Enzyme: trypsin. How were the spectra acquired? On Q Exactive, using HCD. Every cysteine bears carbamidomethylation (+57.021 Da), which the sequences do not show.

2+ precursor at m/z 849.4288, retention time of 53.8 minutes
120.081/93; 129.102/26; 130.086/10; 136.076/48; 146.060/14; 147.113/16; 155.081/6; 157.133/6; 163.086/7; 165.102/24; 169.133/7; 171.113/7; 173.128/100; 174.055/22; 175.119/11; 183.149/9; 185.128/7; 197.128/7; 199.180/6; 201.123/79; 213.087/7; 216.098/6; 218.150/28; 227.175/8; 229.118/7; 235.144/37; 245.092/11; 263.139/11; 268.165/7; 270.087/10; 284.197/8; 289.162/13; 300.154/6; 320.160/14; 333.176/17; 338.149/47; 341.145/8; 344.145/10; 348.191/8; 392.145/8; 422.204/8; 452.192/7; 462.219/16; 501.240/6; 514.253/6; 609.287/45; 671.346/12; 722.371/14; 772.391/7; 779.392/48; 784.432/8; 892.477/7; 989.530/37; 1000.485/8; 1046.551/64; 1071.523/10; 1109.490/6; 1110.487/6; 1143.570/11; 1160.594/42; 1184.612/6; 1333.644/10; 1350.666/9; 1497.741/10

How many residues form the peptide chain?
It contains 15 residues.

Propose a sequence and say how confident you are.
{"TVFW[Trp->Kynurenin]NGPLGLFEDAK": 0.90}

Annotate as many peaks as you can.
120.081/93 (F immonium); 129.102/26 (y1-H2O+); 130.086/10 (y1-NH3+); 136.076/48 (?); 146.060/14 (?); 147.113/16 (y1+); 155.081/6 (internal-GP); 157.133/6 (?); 163.086/7 (?); 165.102/24 (?); 169.133/7 (?); 171.113/7 (internal-LG); 173.128/100 (a2+); 174.055/22 (?); 175.119/11 (?); 183.149/9 (?); 185.128/7 (?); 197.128/7 (?); 199.180/6 (?); 201.123/79 (b2+); 213.087/7 (?); 216.098/6 (?); 218.150/28 (y2+); 227.175/8 (?); 229.118/7 (?); 235.144/37 (?); 245.092/11 (?); 263.139/11 (?); 268.165/7 (internal-GPL); 270.087/10 (?); 284.197/8 (internal-LGL); 289.162/13 (?); 300.154/6 (?); 320.160/14 (?); 333.176/17 (y3+); 338.149/47 (internal-FW[Trp->Kynurenin]); 341.145/8 (?); 344.145/10 (?); 348.191/8 (b3+); 392.145/8 (internal-FED); 422.204/8 (?); 452.192/7 (internal-FW[Trp->Kynurenin]N); 462.219/16 (y4+); 501.240/6 (?); 514.253/6 (?); 609.287/45 (y5+); 671.346/12 (?); 722.371/14 (y6+); 772.391/7 (?); 779.392/48 (y7+); 784.432/8 (?); 892.477/7 (y8+); 989.530/37 (y9+); 1000.485/8 (?); 1046.551/64 (y10+); 1071.523/10 (?); 1109.490/6 (?); 1110.487/6 (?); 1143.570/11 (y11-NH3+); 1160.594/42 (y11+); 1184.612/6 (?); 1333.644/10 (y12-NH3+); 1350.666/9 (y12+); 1497.741/10 (y13+)

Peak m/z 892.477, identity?
m/z 892.477 is assigned as y8+, that is, the last 8 residues (LGLFEDAK), charge 1+.

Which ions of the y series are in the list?
y1, y2, y3, y4, y5, y6, y7, y8, y9, y10, y11, y12 and y13.

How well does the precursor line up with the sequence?
Since the calculated m/z is 849.4303, the error works out to -1.8 ppm.

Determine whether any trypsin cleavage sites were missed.
There are none.